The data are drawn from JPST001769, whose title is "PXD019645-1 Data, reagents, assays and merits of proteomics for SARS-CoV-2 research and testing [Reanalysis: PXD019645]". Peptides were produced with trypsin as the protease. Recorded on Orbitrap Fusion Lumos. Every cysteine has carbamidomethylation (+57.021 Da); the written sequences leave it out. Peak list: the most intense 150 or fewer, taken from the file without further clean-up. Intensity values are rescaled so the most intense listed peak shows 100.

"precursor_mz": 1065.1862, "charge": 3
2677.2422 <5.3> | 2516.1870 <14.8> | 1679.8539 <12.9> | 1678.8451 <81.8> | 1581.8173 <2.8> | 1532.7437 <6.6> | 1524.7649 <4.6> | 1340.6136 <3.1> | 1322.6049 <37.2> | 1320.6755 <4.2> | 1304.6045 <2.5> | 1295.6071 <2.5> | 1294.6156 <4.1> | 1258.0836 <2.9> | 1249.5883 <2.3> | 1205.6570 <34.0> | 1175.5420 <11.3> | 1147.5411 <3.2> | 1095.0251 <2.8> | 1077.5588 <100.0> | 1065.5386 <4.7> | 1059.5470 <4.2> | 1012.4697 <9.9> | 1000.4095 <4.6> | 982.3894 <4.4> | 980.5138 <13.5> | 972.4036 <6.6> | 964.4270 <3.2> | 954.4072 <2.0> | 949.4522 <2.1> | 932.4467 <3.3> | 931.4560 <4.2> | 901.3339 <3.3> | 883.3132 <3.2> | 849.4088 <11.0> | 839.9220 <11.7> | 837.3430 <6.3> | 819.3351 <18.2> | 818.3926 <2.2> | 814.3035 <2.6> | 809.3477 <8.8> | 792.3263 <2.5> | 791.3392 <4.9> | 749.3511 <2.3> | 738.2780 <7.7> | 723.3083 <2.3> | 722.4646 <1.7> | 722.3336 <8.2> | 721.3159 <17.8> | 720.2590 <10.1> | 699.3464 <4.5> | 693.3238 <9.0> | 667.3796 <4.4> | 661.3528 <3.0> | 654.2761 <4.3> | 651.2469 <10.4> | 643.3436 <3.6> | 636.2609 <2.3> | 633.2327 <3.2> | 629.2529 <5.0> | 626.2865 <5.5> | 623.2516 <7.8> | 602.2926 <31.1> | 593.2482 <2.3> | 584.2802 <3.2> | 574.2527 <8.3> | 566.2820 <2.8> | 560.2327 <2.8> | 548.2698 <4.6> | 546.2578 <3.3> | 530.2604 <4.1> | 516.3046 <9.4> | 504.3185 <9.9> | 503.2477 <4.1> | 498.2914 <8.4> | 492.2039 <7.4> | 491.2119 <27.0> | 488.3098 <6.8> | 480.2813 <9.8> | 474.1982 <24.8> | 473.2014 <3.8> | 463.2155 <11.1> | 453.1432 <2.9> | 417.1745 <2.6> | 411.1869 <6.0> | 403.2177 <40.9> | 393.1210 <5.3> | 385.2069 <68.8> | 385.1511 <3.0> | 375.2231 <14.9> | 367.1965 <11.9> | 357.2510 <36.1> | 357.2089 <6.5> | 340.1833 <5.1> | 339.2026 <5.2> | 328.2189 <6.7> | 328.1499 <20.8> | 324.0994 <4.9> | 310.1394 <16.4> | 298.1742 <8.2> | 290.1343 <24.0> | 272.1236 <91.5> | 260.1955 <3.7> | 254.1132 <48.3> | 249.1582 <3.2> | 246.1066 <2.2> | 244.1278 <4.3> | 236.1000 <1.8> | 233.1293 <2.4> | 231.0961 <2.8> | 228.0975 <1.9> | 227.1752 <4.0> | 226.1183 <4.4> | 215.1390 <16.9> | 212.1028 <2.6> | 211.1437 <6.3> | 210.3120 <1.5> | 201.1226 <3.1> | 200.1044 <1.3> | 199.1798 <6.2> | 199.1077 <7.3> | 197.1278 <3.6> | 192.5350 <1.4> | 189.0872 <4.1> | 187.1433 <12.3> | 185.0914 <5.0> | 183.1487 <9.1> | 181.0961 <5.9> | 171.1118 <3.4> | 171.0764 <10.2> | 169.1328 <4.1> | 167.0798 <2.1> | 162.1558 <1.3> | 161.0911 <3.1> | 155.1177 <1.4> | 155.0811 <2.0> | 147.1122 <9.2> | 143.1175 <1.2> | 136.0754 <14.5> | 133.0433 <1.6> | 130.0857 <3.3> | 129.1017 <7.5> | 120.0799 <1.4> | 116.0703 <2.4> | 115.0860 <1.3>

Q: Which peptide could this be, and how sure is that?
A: STTLIYPTEYCSVPGGFDKPPSEYFPIK [99%]

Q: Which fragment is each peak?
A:
y9 1077.56
b3-H2O 272.12
y15 1678.85
b4-H2O 385.21
b4 403.22
y3 357.25
y10 1205.66
int(PGGFDK) 602.29
int(YPTE) 491.21
int(PGGFD) 474.20
b3 290.13
int(PTE) 328.15
int(PPSEYF) 721.32
int(TL) 215.14
int(PTE-H2O) 310.14
a4 375.22
imm. Y 136.08
y8 980.51
y15 M+1 1679.85
int(TL-CO) 187.14
y15++ 839.92
int(PTEYC) 651.25
b2-H2O 171.08
y4 504.32
b5 516.30
y1 147.11
int(PI-CO) 183.15
b5-H2O 498.29
int(PPSEY) 574.25
int(PTEYCS) 738.28
y1-H2O 129.10
int(PT) 199.11
a5 488.31
int(PI) 211.14
int(LI-CO) 199.18
int(PPSE) 411.19
int(PT-H2O) 181.10
int(PS) 185.09
int(YC) 324.10
y13 1524.76
y5 667.38
int(DK) 244.13
y9-H2O 1059.55
y11 1320.68
b2 189.09
int(VP-CO) 169.13
int(LI) 227.18
y2 260.20
int(VP) 197.13
int(PT-CO) 171.11
y1-NH3 130.09
b21-NH3++ 1147.54
a2 161.09
b6-H2O 661.35
int(EYC) 453.14
y22++ 1258.08
y14 1581.82
int(TE) 231.10
int(PGG) 212.10
y22-NH3++ 1249.59
int(PS-H2O) 167.08
int(PG) 155.08
imm. C(cam) 133.04
imm. F 120.08

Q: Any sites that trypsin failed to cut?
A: Count: 0.